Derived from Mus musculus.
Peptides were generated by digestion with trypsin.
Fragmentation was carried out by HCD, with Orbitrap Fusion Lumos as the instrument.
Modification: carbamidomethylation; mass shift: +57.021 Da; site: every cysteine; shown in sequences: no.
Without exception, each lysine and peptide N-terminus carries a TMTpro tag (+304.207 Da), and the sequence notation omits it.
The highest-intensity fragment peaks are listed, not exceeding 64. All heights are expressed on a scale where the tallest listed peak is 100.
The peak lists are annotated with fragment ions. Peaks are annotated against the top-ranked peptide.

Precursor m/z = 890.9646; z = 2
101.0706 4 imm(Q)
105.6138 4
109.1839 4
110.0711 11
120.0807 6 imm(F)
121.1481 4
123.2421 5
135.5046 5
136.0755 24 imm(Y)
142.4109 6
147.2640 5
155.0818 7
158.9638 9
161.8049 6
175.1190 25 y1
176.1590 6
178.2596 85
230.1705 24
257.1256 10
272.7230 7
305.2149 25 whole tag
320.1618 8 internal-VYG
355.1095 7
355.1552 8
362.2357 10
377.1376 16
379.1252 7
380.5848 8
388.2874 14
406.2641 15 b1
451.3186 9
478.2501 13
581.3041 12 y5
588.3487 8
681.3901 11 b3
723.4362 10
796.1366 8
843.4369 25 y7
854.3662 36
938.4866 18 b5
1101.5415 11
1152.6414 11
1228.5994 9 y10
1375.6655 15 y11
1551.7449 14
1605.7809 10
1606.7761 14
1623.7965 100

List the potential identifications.
1. TFQQEYVYGVSR - 0.99

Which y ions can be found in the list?
y1, y5, y7, y10 and y11.

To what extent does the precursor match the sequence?
The mass error is +1.7 ppm, as the calculated m/z is 890.9631.